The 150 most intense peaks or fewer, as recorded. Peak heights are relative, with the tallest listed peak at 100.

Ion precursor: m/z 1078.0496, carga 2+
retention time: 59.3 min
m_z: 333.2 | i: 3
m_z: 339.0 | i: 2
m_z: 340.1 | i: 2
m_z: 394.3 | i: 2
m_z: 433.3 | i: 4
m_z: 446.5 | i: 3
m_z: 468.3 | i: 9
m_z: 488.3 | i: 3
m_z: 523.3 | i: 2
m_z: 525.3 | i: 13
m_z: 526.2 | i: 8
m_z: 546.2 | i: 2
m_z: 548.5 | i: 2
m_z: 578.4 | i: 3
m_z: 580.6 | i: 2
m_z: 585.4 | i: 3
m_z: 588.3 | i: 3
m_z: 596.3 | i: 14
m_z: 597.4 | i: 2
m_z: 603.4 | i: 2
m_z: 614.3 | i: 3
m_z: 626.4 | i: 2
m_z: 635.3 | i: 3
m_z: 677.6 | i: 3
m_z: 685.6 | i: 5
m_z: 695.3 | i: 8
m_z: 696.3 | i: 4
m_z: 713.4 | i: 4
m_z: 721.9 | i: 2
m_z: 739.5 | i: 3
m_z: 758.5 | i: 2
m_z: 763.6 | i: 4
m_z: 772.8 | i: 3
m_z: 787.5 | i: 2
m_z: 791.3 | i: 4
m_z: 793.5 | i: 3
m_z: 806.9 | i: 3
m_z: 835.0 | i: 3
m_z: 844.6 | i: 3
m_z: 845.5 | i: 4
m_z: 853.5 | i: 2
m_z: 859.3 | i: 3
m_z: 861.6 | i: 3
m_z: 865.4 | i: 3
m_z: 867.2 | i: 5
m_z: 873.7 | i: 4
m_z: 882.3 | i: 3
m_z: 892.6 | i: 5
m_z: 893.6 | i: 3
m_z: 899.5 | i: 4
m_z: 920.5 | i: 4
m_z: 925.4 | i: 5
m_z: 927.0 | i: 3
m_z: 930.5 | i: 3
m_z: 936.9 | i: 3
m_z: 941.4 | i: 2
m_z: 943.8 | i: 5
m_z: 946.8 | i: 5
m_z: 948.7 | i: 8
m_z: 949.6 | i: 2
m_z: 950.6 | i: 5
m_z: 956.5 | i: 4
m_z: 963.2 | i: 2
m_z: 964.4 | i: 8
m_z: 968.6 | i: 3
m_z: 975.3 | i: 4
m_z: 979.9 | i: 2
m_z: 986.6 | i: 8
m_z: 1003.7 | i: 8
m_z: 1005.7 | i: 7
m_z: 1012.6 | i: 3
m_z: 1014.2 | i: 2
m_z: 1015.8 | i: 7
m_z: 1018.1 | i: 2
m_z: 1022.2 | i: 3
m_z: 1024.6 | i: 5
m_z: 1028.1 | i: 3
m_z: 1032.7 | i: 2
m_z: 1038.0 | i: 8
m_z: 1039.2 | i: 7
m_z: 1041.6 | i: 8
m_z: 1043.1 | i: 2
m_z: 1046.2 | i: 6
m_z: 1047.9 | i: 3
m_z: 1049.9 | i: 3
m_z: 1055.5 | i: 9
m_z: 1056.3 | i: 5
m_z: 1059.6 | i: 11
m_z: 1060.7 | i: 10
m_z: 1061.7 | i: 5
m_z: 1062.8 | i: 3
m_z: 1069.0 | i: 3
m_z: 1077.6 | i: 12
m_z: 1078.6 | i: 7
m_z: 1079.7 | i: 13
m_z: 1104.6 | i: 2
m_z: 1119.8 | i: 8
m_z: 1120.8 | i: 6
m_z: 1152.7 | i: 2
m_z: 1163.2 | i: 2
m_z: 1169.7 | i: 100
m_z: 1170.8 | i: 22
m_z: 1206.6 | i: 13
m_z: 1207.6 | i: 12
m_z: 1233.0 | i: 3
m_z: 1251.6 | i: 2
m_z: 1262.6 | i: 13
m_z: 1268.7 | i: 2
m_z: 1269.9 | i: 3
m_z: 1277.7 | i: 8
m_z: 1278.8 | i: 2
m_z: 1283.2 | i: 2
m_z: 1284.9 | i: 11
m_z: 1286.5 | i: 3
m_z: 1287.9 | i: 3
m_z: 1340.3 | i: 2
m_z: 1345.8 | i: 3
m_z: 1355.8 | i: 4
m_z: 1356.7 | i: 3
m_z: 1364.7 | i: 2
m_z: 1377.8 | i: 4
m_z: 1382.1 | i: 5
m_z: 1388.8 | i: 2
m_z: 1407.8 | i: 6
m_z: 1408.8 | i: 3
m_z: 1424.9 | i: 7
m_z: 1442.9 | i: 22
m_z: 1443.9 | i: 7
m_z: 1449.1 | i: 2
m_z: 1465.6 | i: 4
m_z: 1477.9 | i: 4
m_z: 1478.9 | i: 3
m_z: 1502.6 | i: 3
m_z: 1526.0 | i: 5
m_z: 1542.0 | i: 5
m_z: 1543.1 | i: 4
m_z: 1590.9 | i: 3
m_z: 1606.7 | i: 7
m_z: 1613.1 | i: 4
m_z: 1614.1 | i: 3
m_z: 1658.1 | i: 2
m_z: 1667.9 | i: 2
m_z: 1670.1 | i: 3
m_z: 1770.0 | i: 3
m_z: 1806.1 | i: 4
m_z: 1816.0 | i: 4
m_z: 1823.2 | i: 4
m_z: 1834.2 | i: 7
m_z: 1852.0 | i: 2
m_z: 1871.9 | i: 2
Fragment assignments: 488.3 = y4+, 603.4 = y5+ +D, 844.6 = y7+ +LK, 943.8 = y8+ +V, 1169.7 = y10+ +PE, 1284.9 = y11+ +D, 1355.8 = y12+ +A, 1442.9 = y13+ +S, 1542.0 = y14+ +V, 1613.1 = y15+ +A, 1670.1 = y16+ +G, 964.4 = y18++ +EQ, 614.3 = b6+, 986.6 = b10+, 1667.9 = b16+, 1852.0 = b18+ +LA, 1152.7 = y10-NH3+, 468.3 = b4-H2O+, 525.3 = b5-H2O+, 596.3 = b6-H2O+, 853.5 = b9-H2O+, 968.6 = b10-H2O+, 1407.8 = b14-NH3+, 1170.8 = y10+ M+1, 1356.7 = y12+ M+1, 1408.8 = b14-NH3+ M+1, 1443.9 = y13+ M+1, 1543.1 = y14+ M+1, 1614.1 = y15+ M+1
Interpretation: EVEQGAVSADPEVLKDLAER
Est. probability: 99%
Formula: C91H151N25O35; Intensity explained: 35%; Bond coverage: 13 of 19; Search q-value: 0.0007; Protein's organism: Butyrivibrio fibrisolvens; Order not fixed by the main ion series: E1-V2, E3-Q4, P11-E12, L14-K15, L17-A18, E19-R20

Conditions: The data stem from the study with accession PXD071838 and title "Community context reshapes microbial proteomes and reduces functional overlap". Peptides were produced with trypsin as the protease. For these spectra the fragmentation method was CID. Low-resolution MS/MS; allow 0.5 m/z on fragment masses.